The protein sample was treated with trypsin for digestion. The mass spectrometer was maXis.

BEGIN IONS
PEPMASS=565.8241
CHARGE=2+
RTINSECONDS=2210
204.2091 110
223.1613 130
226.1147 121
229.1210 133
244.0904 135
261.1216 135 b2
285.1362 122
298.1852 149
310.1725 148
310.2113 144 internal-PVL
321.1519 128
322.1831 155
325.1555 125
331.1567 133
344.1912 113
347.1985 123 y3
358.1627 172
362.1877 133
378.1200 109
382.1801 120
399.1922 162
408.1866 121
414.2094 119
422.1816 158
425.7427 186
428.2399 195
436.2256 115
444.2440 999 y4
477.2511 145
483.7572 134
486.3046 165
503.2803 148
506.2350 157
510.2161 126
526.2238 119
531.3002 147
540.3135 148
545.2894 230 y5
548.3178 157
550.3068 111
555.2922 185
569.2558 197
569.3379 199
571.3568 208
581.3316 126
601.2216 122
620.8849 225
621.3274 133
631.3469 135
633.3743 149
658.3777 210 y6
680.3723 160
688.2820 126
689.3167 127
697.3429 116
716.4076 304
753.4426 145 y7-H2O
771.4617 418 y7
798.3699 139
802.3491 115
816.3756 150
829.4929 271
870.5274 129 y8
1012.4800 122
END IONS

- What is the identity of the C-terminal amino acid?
  It is lysine (K).

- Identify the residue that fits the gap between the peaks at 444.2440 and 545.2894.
  The spacing of 101.0454 matches threonine (T), whose residue mass is 101.0477.

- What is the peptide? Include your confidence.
  - YPVLLTPAEK - secure

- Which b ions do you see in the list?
  b2.

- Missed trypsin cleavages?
  No site was missed.

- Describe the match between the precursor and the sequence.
  Taking 565.8264 as the calculated m/z, the error equals -4.1 ppm.

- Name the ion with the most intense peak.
  At m/z 444.2440: y4, corresponding to the last 4 residues (PAEK), charge 1+.